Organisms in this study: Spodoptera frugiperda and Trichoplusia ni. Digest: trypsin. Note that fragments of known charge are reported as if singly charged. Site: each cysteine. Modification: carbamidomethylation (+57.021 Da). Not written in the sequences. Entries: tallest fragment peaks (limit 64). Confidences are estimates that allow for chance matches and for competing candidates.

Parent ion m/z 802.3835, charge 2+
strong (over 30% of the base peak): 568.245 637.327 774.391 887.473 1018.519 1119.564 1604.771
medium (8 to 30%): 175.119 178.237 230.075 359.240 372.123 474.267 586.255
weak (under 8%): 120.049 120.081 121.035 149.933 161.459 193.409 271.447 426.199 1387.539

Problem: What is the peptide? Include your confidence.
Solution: (pyro)-QEMLTMLHYDALR
Match confidence: 99%
Also possible: -

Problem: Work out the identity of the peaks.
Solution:
m/z 175.119: y1
m/z 359.240: y3
m/z 372.123: b3
m/z 474.267: y4
m/z 568.245: b5-H2O
m/z 586.255: b5
m/z 637.327: y5
m/z 774.391: y6
m/z 887.473: y7
m/z 1018.519: y8
m/z 1119.564: y9

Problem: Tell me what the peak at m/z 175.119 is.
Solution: The ion y1 accounts for m/z 175.119: the last residue (R), charge 1+.

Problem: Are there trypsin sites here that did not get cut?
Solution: No.